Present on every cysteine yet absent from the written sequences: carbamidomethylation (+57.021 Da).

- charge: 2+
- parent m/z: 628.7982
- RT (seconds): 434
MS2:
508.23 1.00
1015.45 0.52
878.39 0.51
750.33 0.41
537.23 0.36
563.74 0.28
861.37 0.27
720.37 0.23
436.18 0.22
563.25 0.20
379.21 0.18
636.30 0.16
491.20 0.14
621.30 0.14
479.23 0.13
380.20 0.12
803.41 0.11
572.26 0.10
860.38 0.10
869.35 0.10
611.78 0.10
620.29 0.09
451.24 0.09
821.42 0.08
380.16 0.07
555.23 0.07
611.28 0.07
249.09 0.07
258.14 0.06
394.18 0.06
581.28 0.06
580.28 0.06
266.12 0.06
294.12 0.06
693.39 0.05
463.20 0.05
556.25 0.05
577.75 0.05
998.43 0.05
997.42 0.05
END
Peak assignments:
436.18	y3 +CEK
537.23	y4 +T
636.30	y5 +V
750.33	y6 +N
878.39	y7 +Q
1015.45	y8 +H
508.23	y8^2+
572.26	y9^2+ +Q
379.21	b3 +LQH
621.30	b5 +QN
720.37	b6 +V
821.42	b7 +T
258.14	y2-H2O
860.38	y7-H2O
861.37	y7-NH3
998.43	y8-NH3
563.25	y9-H2O^2+
563.74	y9-NH3^2+
803.41	b7-H2O
620.29	p-NH3^2+
266.12	int QH
394.18	int QHQ
479.23	int HQNV
Interpretation: LQHQNVTCEK
Assignment confidence: confident
Competing matches: nothing close
Chemical formula: C51H85N17O18S
Theoretical neutral mass: 1255.5979 Da
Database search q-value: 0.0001
Peptide ends: one end was not made by the enzyme
Order not shown by the fragments: C8-K10

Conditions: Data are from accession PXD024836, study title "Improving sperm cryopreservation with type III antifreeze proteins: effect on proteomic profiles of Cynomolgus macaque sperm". Conditions of this sample: organism: Macaca fascicularis; material: sperm. Proteolysis: trypsin. Mass spectrometer: timsTOF Pro.